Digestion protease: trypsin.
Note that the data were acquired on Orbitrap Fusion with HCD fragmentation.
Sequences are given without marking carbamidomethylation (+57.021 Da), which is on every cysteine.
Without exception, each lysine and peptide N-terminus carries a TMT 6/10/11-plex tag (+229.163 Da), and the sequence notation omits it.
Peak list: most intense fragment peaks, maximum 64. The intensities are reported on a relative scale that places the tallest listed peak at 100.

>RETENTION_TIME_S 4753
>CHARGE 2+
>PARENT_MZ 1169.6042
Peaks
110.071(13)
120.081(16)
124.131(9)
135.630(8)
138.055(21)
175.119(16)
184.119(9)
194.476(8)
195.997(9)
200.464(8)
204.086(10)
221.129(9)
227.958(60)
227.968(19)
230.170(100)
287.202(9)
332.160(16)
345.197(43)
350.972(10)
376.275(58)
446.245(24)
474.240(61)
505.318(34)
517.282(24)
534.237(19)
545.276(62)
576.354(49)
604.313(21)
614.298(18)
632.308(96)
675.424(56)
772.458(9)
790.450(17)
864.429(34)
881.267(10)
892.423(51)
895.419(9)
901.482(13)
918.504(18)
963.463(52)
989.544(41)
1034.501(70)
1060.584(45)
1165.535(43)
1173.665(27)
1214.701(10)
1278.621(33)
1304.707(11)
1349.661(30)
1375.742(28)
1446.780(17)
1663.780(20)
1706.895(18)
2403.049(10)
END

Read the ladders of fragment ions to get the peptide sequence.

Given a precursor m/z of 1169.6042 and a charge of 2+, the neutral mass equals 2337.194 Da.

Take water plus a proton (19.018) as the start and read the y series from the C-terminus:
y1 376.275: +357.257 = K(+229.16)
y2 505.318: +129.043 = E
y3 576.354: +71.036 = A
y4 675.424: +99.070 = V
y5 790.450: +115.026 = D
y6 918.504: +128.054 = Q
y7 989.544: +71.040 = A
y8 1060.584: +71.040 = A
y9 1173.665: +113.081 = L/I
y10 1304.707: +131.042 = M
y11 1375.742: +71.035 = A
y12 1446.780: +71.038 = A
y14 1706.895: +260.115 = maybe L/I + M(+15.99), or P + Y; order not shown
Mass difference, last y ion to MH+: 631.31 = residues not identified by this step

b series | from N-terminus | start H+ (1.007):
b1 345.197: +344.190 = D with the terminal +229.16
b2 474.240: +129.043 = E
b3 545.276: +71.036 = A
b4 632.308: +87.032 = S
b6 892.423: +260.115 = maybe L/I + M(+15.99), or P + Y; order not shown
b7 963.463: +71.040 = A
b8 1034.501: +71.038 = A
b9 1165.535: +131.034 = M
b10 1278.621: +113.086 = L/I
b11 1349.661: +71.040 = A
b? 1663.780: +314.119 = maybe Q + W; order not shown

Reading, N- to C-terminus: DEAS{260.115}AAMLAAQDVAEK (unresolved stretches are given as masses). Each L may be isoleucine.

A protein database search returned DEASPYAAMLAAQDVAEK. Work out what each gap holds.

- PY: calculated 260.116, observed 260.115
Its calculated mass is 2337.193 Da, and the precursor gives 2337.194.

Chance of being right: 99%
Fragment matches:
ion	m/z
y1+	376.275
y2+	505.318
y3+	576.354
y4+	675.424
y5+	790.450
y6+	918.504
y7+	989.544
y8+	1060.584
y9+	1173.665
y10+	1304.707
y11+	1375.742
y12+	1446.780
y14+	1706.895
b1+	345.197
b2+	474.240
b3+	545.276
b4+	632.308
b6+	892.423
b7+	963.463
b8+	1034.501
b9+	1165.535
b10+	1278.621
b11+	1349.661
b14+	1663.780
y6-NH3+	901.482
b4-H2O+	614.298
a2+	446.245
a3+	517.282
a4+	604.313
a6+	864.429
internal PYA	332.160
internal PYAAM	534.237
whole tag	230.170